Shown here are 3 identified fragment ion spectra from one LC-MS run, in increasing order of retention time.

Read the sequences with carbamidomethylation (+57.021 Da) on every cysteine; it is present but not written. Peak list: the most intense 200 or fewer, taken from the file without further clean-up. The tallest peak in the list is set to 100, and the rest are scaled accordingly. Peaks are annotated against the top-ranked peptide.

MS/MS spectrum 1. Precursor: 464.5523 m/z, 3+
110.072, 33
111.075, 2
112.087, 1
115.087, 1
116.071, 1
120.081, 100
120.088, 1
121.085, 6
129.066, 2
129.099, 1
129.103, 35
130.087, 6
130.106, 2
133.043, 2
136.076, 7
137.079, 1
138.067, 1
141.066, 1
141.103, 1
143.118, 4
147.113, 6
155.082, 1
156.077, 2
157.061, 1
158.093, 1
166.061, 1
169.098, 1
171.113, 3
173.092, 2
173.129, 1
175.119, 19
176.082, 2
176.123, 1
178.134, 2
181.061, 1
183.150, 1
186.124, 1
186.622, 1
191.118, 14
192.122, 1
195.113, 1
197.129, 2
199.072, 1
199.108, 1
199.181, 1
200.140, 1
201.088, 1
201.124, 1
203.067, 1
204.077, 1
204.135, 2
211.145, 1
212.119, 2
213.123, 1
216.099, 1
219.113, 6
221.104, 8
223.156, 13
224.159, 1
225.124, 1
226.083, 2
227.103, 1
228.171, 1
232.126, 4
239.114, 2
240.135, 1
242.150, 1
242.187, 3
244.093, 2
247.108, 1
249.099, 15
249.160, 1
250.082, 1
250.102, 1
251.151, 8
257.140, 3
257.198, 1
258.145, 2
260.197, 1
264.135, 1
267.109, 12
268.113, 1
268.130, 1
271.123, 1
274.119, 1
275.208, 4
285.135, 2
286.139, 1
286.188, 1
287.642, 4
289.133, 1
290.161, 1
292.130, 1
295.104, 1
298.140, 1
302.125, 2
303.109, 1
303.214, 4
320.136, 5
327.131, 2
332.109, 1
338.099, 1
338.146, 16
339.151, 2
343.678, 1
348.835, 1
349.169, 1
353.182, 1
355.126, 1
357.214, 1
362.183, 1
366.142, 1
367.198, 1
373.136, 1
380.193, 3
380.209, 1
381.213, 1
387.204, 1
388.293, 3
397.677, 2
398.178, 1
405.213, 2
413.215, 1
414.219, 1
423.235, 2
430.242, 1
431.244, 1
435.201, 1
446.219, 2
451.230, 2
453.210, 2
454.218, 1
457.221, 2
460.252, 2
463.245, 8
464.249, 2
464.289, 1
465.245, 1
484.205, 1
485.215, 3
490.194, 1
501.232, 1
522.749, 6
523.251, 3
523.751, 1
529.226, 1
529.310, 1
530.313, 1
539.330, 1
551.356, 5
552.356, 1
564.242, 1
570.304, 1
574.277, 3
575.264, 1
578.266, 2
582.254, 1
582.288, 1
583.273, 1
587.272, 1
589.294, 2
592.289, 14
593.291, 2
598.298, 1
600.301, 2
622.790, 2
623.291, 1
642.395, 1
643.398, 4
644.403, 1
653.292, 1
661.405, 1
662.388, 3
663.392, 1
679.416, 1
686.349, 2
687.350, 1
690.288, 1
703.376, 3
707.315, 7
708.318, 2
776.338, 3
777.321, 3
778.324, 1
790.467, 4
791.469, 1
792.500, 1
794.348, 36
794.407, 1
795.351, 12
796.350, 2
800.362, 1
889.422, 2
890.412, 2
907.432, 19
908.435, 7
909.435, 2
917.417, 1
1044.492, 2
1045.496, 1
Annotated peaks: y1-H2O (129.10) | y1-NH3 (130.09) | y1-H2O isotope (130.11) | y1 (147.11) | b2-H2O (239.11) | y2-H2O (258.15) | y7^2+ (397.68) | y7^2+ isotope (398.18) | b4-NH3 (453.21) | b4-NH3 isotope (454.22) | y4-H2O (501.23) | b5 (598.30) | y6-NH3 (690.29) | y6 (707.32) | y6 isotope (708.32) | y7-H2O (776.34) | y7-NH3 (777.32) | y7-NH3 isotope (778.32) | y7 (794.35) | y7 isotope (795.35) | y7 2nd isotope (796.35)
First choice: QQNVQSTSQDEK
Match confidence: 0.85
Also possible: none
Share of listed intensity explained: 19%
Protein: WASH complex subunit 4 (Washc4, Q3UMB9)
Looks chimeric with: GLAPEVADR (2+), giving b2 (171.11) | y1 (175.12) | b3 (242.15) | y4 (460.25) | y5 (589.29) | y6 (686.35)

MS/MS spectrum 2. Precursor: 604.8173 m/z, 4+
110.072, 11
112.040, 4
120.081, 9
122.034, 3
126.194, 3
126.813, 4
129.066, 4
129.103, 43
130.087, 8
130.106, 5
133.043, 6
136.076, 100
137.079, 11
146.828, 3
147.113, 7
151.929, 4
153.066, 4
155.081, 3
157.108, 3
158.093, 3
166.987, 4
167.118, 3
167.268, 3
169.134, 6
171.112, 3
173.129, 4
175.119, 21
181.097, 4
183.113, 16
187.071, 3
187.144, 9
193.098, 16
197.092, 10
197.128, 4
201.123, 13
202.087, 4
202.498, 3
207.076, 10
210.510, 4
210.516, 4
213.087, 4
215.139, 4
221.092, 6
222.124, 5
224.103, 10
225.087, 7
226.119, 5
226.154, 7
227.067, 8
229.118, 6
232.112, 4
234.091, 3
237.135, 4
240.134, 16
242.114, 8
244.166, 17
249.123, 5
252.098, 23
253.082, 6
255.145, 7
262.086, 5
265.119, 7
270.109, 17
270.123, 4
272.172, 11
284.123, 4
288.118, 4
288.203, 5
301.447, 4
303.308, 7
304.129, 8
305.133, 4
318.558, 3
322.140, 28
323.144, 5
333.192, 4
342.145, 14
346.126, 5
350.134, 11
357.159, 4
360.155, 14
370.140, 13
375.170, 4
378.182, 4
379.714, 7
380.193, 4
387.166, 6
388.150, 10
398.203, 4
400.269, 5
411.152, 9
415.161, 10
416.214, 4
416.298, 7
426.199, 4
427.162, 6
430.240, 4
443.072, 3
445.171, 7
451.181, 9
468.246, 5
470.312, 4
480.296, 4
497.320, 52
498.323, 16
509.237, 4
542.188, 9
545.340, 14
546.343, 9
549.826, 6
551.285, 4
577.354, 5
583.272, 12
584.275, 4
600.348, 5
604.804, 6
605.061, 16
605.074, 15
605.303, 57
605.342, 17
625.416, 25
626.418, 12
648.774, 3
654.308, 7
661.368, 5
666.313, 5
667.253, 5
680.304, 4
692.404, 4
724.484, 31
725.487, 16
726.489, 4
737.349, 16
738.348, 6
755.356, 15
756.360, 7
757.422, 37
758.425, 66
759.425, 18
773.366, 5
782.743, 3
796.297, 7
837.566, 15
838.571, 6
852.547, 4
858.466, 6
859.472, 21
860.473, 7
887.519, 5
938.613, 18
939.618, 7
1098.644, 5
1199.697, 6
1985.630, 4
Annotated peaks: immonium C(cam) (133.04) | y1-H2O (157.11) | y1-NH3 (158.09) | y1 (175.12) | a2 (201.12) | b2 (229.12) | y2-NH3 (255.15) | int. DAT-H2O (270.11) | y2 (272.17) | int. DAT (288.12) | int. EDT (346.13) | int. CTI-H2O (357.16) | int. CTI (375.17) | b7-H2O^2+ (378.18) | y3 (400.27) | int. KDAT (416.21) | b4-H2O (468.25) | y4-NH3 (480.30) | y4 (497.32) | y4 isotope (498.32) | y9^2+ (549.83) | b5-H2O (583.27) | b5-H2O isotope (584.28) | y10^2+ (600.35) | y5 (625.42) | y5 isotope (626.42) | b6-H2O (654.31) | y6 (724.48) | y6 isotope (725.49) | y6 2nd isotope (726.49) | b7-H2O (755.36) | b7-H2O isotope (756.36) | b7 (773.37) | y7 (837.57) | y7 isotope (838.57) | y8 (938.61) | y8 isotope (939.62) | y9 (1098.64) | y10 (1199.70)
First choice: EVEKDATVEDTTCTIVKPKPR
Match confidence: 0.99
Also possible: none
Share of listed intensity explained: 27%
Protein: Phosphatidate phosphatase LPIN2 (Lpin2, Q99PI5)

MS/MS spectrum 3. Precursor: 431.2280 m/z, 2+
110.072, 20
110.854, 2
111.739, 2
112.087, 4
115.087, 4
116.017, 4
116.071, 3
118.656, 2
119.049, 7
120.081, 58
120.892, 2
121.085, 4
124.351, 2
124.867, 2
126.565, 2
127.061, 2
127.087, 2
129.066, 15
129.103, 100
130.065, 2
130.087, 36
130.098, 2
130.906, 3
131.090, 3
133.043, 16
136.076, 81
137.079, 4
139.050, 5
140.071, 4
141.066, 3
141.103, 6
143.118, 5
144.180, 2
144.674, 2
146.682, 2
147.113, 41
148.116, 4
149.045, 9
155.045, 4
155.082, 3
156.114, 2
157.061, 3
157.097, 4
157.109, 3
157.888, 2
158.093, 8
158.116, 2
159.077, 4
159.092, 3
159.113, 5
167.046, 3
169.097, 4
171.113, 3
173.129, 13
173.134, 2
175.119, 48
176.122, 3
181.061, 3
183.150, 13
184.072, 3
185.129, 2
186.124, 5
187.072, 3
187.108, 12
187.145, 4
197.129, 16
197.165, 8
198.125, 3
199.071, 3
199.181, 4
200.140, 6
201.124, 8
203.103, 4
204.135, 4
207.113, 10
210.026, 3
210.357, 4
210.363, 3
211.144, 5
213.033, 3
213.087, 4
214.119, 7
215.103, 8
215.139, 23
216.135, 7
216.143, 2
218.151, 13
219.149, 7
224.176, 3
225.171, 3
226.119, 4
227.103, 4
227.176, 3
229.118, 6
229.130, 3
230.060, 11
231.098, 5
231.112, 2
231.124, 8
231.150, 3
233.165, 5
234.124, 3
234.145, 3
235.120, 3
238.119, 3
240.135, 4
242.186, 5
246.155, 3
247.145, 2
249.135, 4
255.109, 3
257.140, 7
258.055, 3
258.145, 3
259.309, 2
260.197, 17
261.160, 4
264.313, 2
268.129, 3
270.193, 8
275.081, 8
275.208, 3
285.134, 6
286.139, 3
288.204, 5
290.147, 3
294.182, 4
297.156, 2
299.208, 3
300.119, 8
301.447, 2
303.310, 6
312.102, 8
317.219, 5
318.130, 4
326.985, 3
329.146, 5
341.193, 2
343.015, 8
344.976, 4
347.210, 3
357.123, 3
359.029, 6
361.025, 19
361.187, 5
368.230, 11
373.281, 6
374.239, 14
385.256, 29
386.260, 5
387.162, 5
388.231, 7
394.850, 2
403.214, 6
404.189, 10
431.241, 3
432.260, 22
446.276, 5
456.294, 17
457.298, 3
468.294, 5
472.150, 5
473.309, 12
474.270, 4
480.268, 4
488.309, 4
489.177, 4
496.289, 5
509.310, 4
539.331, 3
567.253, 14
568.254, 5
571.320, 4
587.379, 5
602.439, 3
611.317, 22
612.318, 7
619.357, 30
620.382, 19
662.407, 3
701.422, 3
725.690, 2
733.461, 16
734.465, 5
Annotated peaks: y1-H2O (129.10) | y1-NH3 (130.09) | y1-NH3 isotope (131.09) | a1 (133.04) | y1 (147.11) | y1 isotope (148.12) | y2-H2O (242.19) | b2-NH3 (258.06) | y2 (260.20) | b2 (275.08) | b3-NH3 (357.12) | y3 (373.28) | b4-NH3 (472.15) | y4 (488.31) | b4 (489.18) | y5 (587.38) | y6 (701.42)
First choice: CNVDLLK
Match confidence: 0.90
Also possible: none
Share of listed intensity explained: 19%
Looks chimeric with: RLPEDLYNDR (3+), giving y1 (175.12) | b2 (270.19) | y2 (290.15) | y3 (404.19) | b4 (496.29) | y4 (567.25) | b5 (611.32)

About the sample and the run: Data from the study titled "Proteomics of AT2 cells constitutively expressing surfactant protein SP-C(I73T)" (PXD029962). Taxon: Mus musculus. AT2 cells isolated, proteins extracted by MPLEx, reduced, alkylated, trypsin digested, C18 desalted; nanoLC (70 cm C18) on Q Exactive HF-X, data-dependent HCD, label-free. Sample details: strain: C57BL/6J; material: isolated lung alveolar type 2 cells; genotype: Sftpc I73T knock-in (I73T/CreERT). Proteins were subjected to digestion with trypsin. Fragmentation mode: HCD.